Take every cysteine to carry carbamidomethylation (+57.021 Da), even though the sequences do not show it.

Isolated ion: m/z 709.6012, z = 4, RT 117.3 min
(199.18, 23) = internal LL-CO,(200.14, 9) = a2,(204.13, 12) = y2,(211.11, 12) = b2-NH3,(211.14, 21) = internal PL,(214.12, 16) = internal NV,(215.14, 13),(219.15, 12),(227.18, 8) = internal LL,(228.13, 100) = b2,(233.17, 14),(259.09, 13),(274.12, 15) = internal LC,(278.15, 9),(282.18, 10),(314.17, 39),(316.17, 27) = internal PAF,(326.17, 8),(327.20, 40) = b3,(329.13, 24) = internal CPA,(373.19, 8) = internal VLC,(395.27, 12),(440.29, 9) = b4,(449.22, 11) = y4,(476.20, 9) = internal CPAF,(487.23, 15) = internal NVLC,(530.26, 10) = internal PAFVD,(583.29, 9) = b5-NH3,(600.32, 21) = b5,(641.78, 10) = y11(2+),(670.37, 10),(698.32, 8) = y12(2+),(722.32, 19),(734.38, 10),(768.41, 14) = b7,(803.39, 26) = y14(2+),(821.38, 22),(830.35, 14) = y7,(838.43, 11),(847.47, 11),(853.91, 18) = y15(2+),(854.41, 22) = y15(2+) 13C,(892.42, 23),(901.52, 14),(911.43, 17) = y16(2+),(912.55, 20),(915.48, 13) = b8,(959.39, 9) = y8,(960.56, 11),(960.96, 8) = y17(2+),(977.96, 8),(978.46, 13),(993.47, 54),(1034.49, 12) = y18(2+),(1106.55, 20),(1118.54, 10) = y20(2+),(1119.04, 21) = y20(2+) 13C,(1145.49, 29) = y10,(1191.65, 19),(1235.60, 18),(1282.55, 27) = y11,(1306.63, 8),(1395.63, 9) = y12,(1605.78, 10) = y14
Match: INVLCPAFVDTPLLHSVEHEDNMGK
Confidence: secure
Other contenders: n/a
Chemical formula: C124H195N33O39S2; Monoisotopic mass: 2834.3731 Da; Precursor mass error: +0.9 ppm; Intensity explained: 62%; Backbone bonds with an ion: 16 of 24; Neutral mass: 2834.376 Da

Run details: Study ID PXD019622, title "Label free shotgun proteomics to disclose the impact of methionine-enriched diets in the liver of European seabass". The sample derives from Dicentrarchus labrax. Sample details: material: liver; time: 85 days of feeding. Peptides were generated by digestion with trypsin. Mass spectrometer used: Q Exactive.